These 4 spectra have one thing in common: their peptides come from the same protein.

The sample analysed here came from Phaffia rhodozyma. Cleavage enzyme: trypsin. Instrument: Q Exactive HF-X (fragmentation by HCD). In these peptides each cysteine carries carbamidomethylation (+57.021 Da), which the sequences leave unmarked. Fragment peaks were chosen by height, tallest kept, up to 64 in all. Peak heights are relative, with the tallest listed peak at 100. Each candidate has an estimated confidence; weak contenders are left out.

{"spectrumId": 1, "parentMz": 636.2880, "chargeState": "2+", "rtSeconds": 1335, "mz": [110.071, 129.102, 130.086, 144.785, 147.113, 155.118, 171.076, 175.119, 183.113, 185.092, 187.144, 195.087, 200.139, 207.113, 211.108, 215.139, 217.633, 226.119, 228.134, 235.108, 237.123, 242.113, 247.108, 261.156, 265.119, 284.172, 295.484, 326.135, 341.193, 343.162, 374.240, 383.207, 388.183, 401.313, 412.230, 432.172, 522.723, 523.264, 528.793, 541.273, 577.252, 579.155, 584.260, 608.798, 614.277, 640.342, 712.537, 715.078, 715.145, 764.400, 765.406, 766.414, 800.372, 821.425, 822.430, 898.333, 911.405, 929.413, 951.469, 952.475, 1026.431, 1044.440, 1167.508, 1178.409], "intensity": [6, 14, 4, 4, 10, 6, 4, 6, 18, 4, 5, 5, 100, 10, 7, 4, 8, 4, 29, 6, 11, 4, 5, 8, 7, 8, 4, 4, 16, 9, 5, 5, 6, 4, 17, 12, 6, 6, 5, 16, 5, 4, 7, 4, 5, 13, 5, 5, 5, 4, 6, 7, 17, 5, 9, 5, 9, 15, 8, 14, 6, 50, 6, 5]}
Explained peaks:
110.07	Imm-H
129.10	y1-H2O
130.09	y1-NH3
147.11	y1
195.09	internal-GH
200.14	a2
211.11	b2-NH3
228.13	b2
284.17	y2
326.14	b3-NH3
341.19	y3
343.16	b3
412.23	y4
522.72	y9²⁺
523.26	y5-H2O
541.27	y5
640.34	y6
800.37	y7
911.41	y8-H2O
929.41	y8
1026.43	y9-H2O
1044.44	y9
Candidate sequences:
1) NLDECVEAGHK | 99%

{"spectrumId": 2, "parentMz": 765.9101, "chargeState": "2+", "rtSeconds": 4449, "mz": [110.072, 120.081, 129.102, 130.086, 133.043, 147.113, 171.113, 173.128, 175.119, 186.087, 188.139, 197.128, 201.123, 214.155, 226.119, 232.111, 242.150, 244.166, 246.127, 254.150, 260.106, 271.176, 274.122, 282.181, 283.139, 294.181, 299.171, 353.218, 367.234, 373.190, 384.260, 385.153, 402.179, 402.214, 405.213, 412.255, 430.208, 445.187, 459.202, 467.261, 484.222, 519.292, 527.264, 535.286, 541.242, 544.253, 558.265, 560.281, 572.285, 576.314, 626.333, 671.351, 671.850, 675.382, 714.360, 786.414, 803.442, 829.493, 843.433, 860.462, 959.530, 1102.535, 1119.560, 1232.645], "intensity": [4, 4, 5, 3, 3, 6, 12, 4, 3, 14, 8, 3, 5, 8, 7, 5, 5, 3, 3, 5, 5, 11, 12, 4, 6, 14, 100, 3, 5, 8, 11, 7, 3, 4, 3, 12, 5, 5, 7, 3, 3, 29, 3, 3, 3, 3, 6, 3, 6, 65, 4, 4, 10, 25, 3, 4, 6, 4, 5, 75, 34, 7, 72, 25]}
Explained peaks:
120.08	Imm-F
129.10	y1-H2O
130.09	y1-NH3
133.04	Imm-C(cam)
147.11	y1
171.11	b2
186.09	internal-GQ
214.16	internal-QI-CO
226.12	internal-PQ
232.11	internal-CV-CO
242.15	internal-QI
246.13	internal-IC-CO
254.15	internal-VGP
260.11	internal-CV
271.18	a3
274.12	internal-IC
283.14	internal-GPQ
294.18	y2
299.17	b3
373.19	internal-ICV
384.26	a4
402.18	internal-QIC
405.21	y3-NH3
412.26	b4
430.21	internal-ICVG
445.19	internal-CVGQ
459.20	internal-GQIC
519.29	y4
560.28	y10²⁺
572.29	b5
576.31	y5
671.35	b6
675.38	y6
786.41	y7-NH3
803.44	y7
843.43	y8-NH3
860.46	y8
959.53	y9
1102.54	y10-NH3
1119.56	y10
1232.65	y11
Candidate sequences:
1) LGQICVGQVGPQFK | 99%

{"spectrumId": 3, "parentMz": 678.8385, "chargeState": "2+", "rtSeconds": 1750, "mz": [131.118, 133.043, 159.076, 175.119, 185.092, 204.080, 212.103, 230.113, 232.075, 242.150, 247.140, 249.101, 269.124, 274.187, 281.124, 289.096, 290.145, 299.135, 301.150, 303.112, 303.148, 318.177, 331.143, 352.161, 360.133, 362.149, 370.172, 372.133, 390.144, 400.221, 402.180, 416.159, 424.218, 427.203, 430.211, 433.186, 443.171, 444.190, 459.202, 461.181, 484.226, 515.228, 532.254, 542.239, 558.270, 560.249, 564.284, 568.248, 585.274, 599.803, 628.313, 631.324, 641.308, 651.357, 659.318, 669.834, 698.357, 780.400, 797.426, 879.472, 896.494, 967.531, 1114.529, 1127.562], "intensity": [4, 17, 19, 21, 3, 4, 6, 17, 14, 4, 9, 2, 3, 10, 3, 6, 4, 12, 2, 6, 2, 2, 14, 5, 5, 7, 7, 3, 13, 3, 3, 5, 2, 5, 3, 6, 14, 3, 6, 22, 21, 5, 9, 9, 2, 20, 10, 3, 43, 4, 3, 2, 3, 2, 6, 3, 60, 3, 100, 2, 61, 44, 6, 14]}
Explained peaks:
133.04	Imm-C(cam)
159.08	b2
175.12	y1
204.08	internal-AC-CO
212.10	b3-H2O
230.11	b3
232.08	internal-AC
289.10	internal-GAC
290.15	y2
303.11	internal-ACA
331.14	internal-CAV
360.13	internal-GACA
362.15	a4
372.13	b4-H2O
390.14	b4
402.18	internal-ACAV
427.20	y3
430.21	internal-CAVV
433.19	a5
443.17	b5-H2O
461.18	b5
484.23	y4
532.25	a6
542.24	b6-H2O
560.25	b6
564.28	y10²⁺
568.25	y5-NH3
585.27	y5
599.80	y11²⁺
628.31	y12²⁺
631.32	a7
641.31	b7-H2O
659.32	b7
669.83	precursor-H2O²⁺
698.36	y6
780.40	y7-NH3
797.43	y7
879.47	y8-NH3
896.49	y8
967.53	y9
1127.56	y10
Candidate sequences:
1) TGACAVVITGHDR | 99%

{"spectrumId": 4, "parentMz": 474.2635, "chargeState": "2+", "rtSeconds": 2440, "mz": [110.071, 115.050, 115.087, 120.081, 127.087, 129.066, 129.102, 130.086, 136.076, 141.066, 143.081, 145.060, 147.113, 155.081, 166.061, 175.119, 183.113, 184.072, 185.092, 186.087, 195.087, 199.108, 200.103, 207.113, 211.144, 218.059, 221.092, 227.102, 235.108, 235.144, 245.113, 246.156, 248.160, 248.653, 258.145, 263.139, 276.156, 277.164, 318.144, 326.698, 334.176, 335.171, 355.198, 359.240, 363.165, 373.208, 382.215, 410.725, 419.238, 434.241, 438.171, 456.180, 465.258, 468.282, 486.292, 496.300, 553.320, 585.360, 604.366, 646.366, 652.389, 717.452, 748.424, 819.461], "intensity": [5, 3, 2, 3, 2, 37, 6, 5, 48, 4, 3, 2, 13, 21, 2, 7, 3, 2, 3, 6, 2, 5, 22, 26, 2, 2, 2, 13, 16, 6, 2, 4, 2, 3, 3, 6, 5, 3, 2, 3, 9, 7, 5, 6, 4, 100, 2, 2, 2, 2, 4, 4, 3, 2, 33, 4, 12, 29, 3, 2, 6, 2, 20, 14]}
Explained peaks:
115.09	internal-AA-CO
129.07	b2
129.10	y1-H2O
130.09	y1-NH3
136.08	Imm-Y
143.08	internal-AA
147.11	y1
199.11	internal-PE-CO
200.10	b3
207.11	internal-AY-CO
211.14	internal-LP
227.10	internal-PE
235.11	internal-AY
235.14	internal-YV-CO
258.15	y2-H2O
263.14	internal-YV
276.16	y2
334.18	internal-AYV
335.17	a4
355.20	y3-H2O
363.17	b4
373.21	y3
465.26	precursor-H2O²⁺
468.28	y4-H2O
486.29	y4
585.36	y5
748.42	y6
819.46	y7
Candidate sequences:
1) GAAYVLPEK | 99%

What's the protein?
Adenosine kinase (A0A0F7SSE1).

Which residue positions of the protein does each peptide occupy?
GAAYVLPEK (67-75), TGACAVVITGHDR (113-125), NLDECVEAGHK (320-330), LGQICVGQVGPQFK (331-344).

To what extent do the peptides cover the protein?
47 of the 351 residues, or 13%.